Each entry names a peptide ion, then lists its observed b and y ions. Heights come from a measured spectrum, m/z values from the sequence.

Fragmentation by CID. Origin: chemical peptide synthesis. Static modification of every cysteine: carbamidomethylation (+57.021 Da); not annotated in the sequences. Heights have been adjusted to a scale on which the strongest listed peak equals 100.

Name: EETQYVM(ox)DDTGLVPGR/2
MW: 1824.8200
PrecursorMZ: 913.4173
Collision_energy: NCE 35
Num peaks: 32
259.092 1 b2
329.193 100 y3
360.140 1 b3
428.262 33 y4
465.238 1 y9(2+)
488.199 1 b4
538.756 1 y10(2+)
541.346 2 y5
588.290 1 y11(2+)
598.367 7 y6
651.262 3 b5
669.822 1 y12(2+)
699.415 6 y7
750.330 5 b6
784.375 5 y14(2+)
814.442 4 y8
848.896 1 y15(2+)
897.366 2 b7
929.469 8 y9
1012.393 3 b8
1076.504 20 y10
1127.420 3 b9
1175.573 15 y11
1228.467 3 b10
1285.489 2 b11
1338.636 9 y12
1398.573 20 b12
1466.694 1 y13
1497.641 87 b13
1567.742 1 y14
1594.694 1 b14
1651.716 1 b15

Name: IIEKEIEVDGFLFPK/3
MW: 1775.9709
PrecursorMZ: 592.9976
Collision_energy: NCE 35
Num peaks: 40
196.121 1 y3(2+)
227.175 24 b2
242.660 1 b4(2+)
244.166 18 y2
252.663 1 y4(2+)
307.181 1 b5(2+)
326.197 5 y5(2+)
354.708 3 y6(2+)
356.218 4 b3
363.723 2 b6(2+)
391.234 40 y3
428.245 29 b7(2+)
484.313 2 b4
504.318 37 y4
526.277 7 y9(2+)
563.803 17 b10(2+)
582.819 1 y10(2+)
613.356 4 b5
637.337 15 b11(2+)
647.340 1 y11(2+)
651.386 21 y5
693.879 16 b12(2+)
708.408 74 y6
711.387 7 y12(2+)
726.440 18 b6
815.940 4 b14(2+)
823.435 100 y7
832.451 21 y14(2+)
855.482 75 b7
922.503 25 y8
954.551 16 b8
1051.546 3 y9
1069.578 3 b9
1126.599 5 b10
1164.630 1 y10
1273.667 4 b11
1293.672 1 y11
1386.751 1 b12
1421.767 1 y12
1533.820 1 b13

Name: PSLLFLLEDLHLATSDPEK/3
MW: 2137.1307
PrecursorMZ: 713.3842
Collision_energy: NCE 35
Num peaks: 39
276.155 1 y2
288.137 26 y5(2+)
298.176 12 b3
373.208 38 y3
374.180 11 y7(2+)
411.260 16 b4
430.722 1 y8(2+)
488.235 6 y4
499.251 7 y9(2+)
555.793 30 y10(2+)
558.329 14 b5
575.267 2 y5
613.307 8 y11(2+)
671.413 15 b6
676.315 30 y6
677.828 24 y12(2+)
696.400 44 b12(2+)
731.919 7 b13(2+)
734.370 23 y13(2+)
747.352 26 y7
784.497 15 b7
790.912 44 y14(2+)
825.959 5 b15(2+)
860.436 20 y8
864.446 100 y15(2+)
883.472 35 b16(2+)
913.539 9 b8
920.988 16 y16(2+)
931.999 12 b17(2+)
977.530 39 y17(2+)
1021.046 19 y18(2+)
1028.566 11 b9
1141.650 4 b10
1225.606 2 y11
1278.709 2 b11
1354.649 1 y12
1391.793 4 b12
1462.830 1 b13
1580.817 1 y14

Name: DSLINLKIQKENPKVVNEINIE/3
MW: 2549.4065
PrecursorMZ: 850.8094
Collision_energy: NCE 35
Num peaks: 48
261.145 3 y2
316.150 4 b3
375.187 2 y3
429.234 2 b4
449.274 1 b8(2+)
488.271 1 y4
529.298 1 y9(2+)
543.277 1 b5
577.351 1 b10(2+)
577.824 1 y10(2+)
617.314 1 y5
641.872 3 b11(2+)
656.361 4 b6
698.893 6 b12(2+)
699.367 5 y12(2+)
731.357 2 y6
747.420 4 b13(2+)
763.415 7 y13(2+)
784.456 3 b7
811.467 3 b14(2+)
827.444 3 y14(2+)
830.425 2 y7
861.001 3 b15(2+)
883.986 2 y15(2+)
897.540 3 b8
910.536 14 b16(2+)
929.494 1 y8
948.033 1 y16(2+)
967.557 7 b17(2+)
1004.576 2 y17(2+)
1025.599 5 b9
1032.078 13 b18(2+)
1061.597 5 y18(2+)
1088.620 75 b19(2+)
1118.139 2 y19(2+)
1145.642 100 b20(2+)
1153.694 3 b10
1154.642 2 y10
1174.681 1 y20(2+)
1202.184 10 b21(2+)
1218.197 1 y21(2+)
1268.684 1 y11
1282.737 1 b11
1396.779 1 b12
1397.727 1 y12
1493.832 1 b13
1621.927 1 b14
1720.996 1 b15